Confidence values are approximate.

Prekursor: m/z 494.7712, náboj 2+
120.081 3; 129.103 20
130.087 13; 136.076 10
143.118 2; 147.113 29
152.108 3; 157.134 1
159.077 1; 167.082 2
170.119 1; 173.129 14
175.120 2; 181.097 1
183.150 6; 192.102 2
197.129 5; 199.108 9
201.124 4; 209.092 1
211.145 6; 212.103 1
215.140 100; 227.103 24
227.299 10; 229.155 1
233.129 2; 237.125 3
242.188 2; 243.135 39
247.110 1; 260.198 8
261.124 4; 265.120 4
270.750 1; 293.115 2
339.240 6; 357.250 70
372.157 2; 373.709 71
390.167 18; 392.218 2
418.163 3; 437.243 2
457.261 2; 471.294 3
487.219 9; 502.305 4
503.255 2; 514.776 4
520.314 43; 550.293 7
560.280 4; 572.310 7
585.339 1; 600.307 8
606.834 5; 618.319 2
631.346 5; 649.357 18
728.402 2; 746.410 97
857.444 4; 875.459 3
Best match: LEPEYPLK 99%
Modifications: none
Molecular formula: C47H73N9O14
Monoisotopic mass: 987.5277 Da
Precursor mass error: +0.2 ppm
Explained intensity: 86%
Peak assignments: y1-H2O 129.103, y1-NH3 130.087, immonium Y 136.076, y1 147.113, int(PL-CO) 183.150, int(EP-CO) 199.108, int(EP-H2O) 209.092, int(PL) 211.145, a2 215.140, int(EP) 227.103, int(YP-CO) 233.129, y2-H2O 242.188, b2 243.135, y2 260.198, int(YP) 261.124, int(EY-CO) 265.120, int(EY) 293.115, y3-H2O 339.240, y3 357.250, int(PEY-H2O) 372.157, y6++ 373.709, int(PEY) 390.167, int(PEYP) 487.219, y4-H2O 502.305, int(EYPL) 503.255, y4 520.314, int(PEYPL) 600.307, y5-H2O 631.346, y5 649.357, y6-H2O 728.402, y6 746.410, y7-H2O 857.444, y7 875.459

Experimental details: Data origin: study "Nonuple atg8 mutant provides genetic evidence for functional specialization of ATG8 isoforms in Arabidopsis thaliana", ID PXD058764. Sample species: Arabidopsis thaliana. Sample details: strain: Col-0; material: seedlings, 7-day-old; extract: streptavidin pull-down of biotinylated proteins, on-bead trypsin digest. The peptides result from digestion with trypsin. Measured on Orbitrap Exploris 480 (HCD).